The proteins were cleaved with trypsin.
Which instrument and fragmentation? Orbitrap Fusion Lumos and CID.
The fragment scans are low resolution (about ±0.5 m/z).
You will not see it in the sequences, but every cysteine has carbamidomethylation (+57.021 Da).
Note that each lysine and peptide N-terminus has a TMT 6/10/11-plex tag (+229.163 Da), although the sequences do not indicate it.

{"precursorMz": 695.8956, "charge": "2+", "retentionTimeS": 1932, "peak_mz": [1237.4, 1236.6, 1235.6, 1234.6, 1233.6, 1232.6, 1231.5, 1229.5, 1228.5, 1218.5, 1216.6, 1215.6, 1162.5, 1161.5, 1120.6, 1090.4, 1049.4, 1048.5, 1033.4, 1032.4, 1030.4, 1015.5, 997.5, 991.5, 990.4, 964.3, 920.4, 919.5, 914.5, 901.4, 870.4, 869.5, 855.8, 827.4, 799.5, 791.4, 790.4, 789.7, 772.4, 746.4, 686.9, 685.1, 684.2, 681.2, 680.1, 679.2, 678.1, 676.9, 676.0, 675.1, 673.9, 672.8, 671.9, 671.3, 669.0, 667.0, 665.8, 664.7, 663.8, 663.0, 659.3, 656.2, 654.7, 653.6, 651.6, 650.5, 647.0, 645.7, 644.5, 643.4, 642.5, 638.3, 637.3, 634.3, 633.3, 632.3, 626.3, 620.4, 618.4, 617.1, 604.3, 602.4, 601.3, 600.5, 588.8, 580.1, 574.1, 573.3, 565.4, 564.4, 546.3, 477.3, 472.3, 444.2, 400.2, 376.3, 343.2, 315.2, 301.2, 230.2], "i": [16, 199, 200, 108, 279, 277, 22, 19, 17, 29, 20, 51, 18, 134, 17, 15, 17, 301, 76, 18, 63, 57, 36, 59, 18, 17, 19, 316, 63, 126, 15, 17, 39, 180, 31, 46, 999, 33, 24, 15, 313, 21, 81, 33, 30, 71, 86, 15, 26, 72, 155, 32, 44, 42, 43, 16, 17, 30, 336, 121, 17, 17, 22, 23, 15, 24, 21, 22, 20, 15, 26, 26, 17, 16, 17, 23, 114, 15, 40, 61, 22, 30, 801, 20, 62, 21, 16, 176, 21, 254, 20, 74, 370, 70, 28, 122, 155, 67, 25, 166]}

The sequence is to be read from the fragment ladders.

Given a precursor m/z of 695.8956 and a charge of 2+, the neutral mass equals 1389.777 Da.

Stepping through the y ions from the C-terminus, beginning from water plus a proton (19.018):
y1 376.3: +357.3 = K(+229.16)
y2 477.3: +101.0 = T
y3 564.4: +87.1 = S
y5 790.4: +226.0 = possibly E + P, or L/I + L/I
y6 919.5: +129.1 = E
y7 1048.5: +129.0 = E
What is left from the last y ion to MH+: 342.3 = L/I with the terminal +229.16

b ions in order from the N-terminus, measured from a proton (1.007):
b1 343.2: +342.2 = L/I with the terminal +229.16
b2 472.3: +129.1 = E
b3 601.3: +129.0 = E
b5 827.4: +226.1 = possibly E + P, or L/I + L/I
b6 914.5: +87.1 = S
b7 1015.5: +101.0 = T
The whole peptide (MH+ - H2O) lies 357.3 above the last b ion, matching K(+229.16)

Result: LEE{226.1}STK, incomplete where a mass is shown. I and L are not distinguished.

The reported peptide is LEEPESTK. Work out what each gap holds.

Gap 226.1 -> PE (226.095)
Whole peptide: calculated 1389.776 Da, measured 1389.777.

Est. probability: 99%
Assignments: [(376.3, "y1"), (477.3, "y2"), (564.4, "y3"), (790.4, "y5"), (919.5, "y6"), (1048.5, "y7"), (343.2, "b1"), (472.3, "b2"), (601.3, "b3"), (827.4, "b5"), (914.5, "b6"), (1015.5, "b7"), (772.4, "y5-H2O"), (901.4, "y6-H2O"), (1030.4, "y7-H2O"), (997.5, "b7-H2O"), (315.2, "a1"), (444.2, "a2"), (573.3, "a3"), (799.5, "a5"), (686.9, "p-H2O++"), (565.4, "y3 isotope"), (602.4, "b3 isotope"), (791.4, "y5 isotope"), (920.4, "y6 isotope"), (1049.4, "y7 isotope")]